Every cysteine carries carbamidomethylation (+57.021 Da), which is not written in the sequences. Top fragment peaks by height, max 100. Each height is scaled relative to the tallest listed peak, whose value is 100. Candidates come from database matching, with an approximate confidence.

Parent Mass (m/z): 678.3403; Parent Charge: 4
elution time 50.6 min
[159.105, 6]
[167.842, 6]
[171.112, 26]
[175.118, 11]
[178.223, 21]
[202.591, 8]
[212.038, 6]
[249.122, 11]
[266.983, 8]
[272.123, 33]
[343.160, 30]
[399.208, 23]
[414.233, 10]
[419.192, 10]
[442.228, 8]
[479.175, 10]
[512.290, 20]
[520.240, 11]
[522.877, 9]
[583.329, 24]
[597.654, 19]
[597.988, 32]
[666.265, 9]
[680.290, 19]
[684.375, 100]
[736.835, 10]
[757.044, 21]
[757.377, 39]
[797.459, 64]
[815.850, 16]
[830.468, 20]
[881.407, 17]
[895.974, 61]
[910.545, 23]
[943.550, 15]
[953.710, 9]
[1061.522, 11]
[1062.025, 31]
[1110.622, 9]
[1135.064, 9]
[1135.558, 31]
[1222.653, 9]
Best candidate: AVDGVFTDDPRTNPDAELITAISHR
ID confidence: near certain, 99%
Chemical formula: C116H184N34O41
Calculated monoisotopic mass: 2709.3358 Da
Precursor mass error: -1.4 ppm
Matched intensity: 70%
Organism: Mycolicibacterium smegmatis
Neutral mass: 2709.332 Da
Order taken from the database: A1-V2, D3-G4, T7-D9, P10-D15, A16-E17, S23-H24
What each peak is: 175.118 y1; 399.208 y3; 512.290 y4; 583.329 y5; 684.375 y6; 797.459 y7; 910.545 y8; 1110.622 y10; 895.974 y16++; 597.654 y16+++; 1061.522 y19++; 1135.064 y20++; 757.044 y20+++; 171.112 b2; 343.160 b4; 442.228 b5; 414.233 a5; 249.122 int(FT); 272.123 int(VDG); 419.192 int(DGVF); 479.175 int(FTDD); 597.988 y16+++ M+1; 757.377 y20+++ M+1

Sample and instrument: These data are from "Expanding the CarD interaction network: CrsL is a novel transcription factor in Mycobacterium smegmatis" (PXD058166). The material is from Mycolicibacterium smegmatis. Sample conditions: material: cells; genotype: wild type (untagged); time: stationary phase (24 h); medium: Middlebrook 7H9 with 0.2% glycerol and 0.05% Tween 80; extract: anti-FLAG immunoprecipitation eluate. Proteins were cut into peptides with trypsin. Run on Orbitrap Fusion Lumos, fragmented with HCD.